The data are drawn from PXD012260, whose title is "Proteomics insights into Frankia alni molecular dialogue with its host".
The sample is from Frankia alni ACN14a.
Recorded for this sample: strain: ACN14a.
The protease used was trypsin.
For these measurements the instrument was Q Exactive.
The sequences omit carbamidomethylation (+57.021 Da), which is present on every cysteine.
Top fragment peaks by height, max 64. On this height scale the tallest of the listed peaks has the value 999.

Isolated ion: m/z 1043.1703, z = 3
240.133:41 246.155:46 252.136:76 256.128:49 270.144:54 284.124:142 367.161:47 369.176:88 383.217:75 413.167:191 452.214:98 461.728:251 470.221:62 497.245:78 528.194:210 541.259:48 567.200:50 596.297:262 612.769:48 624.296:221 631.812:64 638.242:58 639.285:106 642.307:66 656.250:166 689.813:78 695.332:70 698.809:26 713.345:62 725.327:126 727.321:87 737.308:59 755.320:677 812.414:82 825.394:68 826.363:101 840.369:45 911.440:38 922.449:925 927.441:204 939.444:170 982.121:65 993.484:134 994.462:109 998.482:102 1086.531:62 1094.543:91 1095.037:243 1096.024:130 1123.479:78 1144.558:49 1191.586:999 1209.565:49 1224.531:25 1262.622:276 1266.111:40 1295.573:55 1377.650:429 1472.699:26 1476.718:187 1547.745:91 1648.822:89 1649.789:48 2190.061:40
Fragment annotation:
- y2 +AR, 246.155
- y3 +H, 383.217
- y8, 825.394
- y9 +P, 922.449
- y9^2, 461.728
- y10 +A, 993.484
- y10^2, 497.245
- y11 +T, 1094.543
- y12 +P, 1191.586
- y12^2, 596.297
- y13 +A, 1262.622
- y13^2, 631.812
- y14 +D, 1377.650
- y15 +V, 1476.718
- y16 +A, 1547.745
- y17 +T, 1648.822
- y23^2, 1095.037
- y24^2 +V, 1144.558
- y27^2 +DGA, 1266.111
- b9, 840.369
- b10 +V, 939.444
- y23-NH3^2, 1086.531
- int PAA, 240.133
- int APT-H2O, 252.136
- int APT, 270.144
- int PGE, 284.124
- int PAAE, 369.176
- int PGEE, 413.167
- int PAAET, 470.221
- int PGEED, 528.194
- int PAAETA, 541.259
Possible peptides:
  IAPGEEDGAVPAAETATAVDAPTAPGGAQEHAR | 90%
Elemental formula: C131H207N39O50; Theoretical neutral mass: 3126.4854 Da; Mass error: +1.2 ppm; Explained intensity: 63%; Bonds covered: 15 of 32; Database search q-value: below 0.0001; From protein: Mixed type I polyketide synthase-non ribosomal peptide synthetase (FRAAL1880, Q0RPK1); Protein's organism: Frankia alni